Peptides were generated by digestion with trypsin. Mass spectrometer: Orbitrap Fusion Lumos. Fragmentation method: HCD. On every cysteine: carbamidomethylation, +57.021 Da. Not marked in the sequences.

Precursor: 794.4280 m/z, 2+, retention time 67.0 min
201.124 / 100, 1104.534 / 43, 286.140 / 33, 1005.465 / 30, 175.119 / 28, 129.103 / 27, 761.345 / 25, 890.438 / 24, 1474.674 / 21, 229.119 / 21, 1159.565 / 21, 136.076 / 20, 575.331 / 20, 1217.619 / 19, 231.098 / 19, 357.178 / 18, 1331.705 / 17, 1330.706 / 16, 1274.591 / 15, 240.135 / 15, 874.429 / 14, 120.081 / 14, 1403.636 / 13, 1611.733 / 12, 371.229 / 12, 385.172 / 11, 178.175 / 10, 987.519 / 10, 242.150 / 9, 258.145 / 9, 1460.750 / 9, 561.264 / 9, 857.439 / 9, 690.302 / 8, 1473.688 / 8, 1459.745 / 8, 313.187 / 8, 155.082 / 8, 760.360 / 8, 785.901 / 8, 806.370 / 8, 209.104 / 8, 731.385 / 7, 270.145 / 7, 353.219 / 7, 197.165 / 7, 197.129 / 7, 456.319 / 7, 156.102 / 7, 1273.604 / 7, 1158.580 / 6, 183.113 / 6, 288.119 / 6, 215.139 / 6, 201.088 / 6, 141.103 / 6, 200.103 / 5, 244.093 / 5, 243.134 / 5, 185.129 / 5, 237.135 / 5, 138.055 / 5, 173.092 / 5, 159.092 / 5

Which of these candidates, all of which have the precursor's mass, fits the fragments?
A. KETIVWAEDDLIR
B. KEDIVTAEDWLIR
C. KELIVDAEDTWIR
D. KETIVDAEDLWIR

Select C (KELIVDAEDTWIR). Count of matched b and y ions: 4 for A, 4 for B, 10 for C and 4 for D.

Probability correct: 99%
Matched peaks:
| m/z | ion |
|---|---|
| 159.092 | Imm-W |
| 175.119 | y1 |
| 240.135 | b2-H2O |
| 258.145 | b2 |
| 286.140 | internal-VDA |
| 353.219 | b3-H2O |
| 371.229 | b3 |
| 575.331 | y4 |
| 890.438 | y7 |
| 1005.465 | y8 |
| 1104.534 | y9 |
| 1217.619 | y10 |
| 1330.706 | y11 |
| 1331.705 | y11 iso1 |
| 1459.745 | y12 |
| 1460.750 | y12 iso1 |